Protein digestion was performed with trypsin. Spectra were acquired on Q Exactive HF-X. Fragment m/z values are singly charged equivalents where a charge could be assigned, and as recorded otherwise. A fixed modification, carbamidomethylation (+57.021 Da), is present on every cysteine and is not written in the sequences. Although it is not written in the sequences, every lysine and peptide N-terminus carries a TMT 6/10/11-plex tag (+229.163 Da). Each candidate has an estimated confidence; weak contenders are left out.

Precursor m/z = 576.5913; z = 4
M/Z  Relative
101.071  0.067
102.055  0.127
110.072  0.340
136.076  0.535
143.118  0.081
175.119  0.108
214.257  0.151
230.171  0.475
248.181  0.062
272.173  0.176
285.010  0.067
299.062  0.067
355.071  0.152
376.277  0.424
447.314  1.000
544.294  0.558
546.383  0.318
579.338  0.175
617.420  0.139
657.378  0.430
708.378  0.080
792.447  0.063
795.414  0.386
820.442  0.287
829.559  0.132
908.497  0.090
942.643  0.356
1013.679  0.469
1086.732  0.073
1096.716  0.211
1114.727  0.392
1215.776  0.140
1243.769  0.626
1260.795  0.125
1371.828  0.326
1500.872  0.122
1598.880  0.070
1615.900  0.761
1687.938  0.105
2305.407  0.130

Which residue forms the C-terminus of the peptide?
Lysine, symbol K.

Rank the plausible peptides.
{"EKLLATEQEDAAVAK": "high"}

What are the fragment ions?
Q immonium 101.071
E immonium 102.055
whole tag 230.171
y1 376.277
y2 447.314
y3 546.383
y4 617.420
b3 829.559
b4 942.643
b5 1013.679
a6 1086.732
b6-18 1096.716
b6 1114.727
a7 1215.776
b7 1243.769
b8 1371.828
b9 1500.872
b10-17 1598.880
b10 1615.900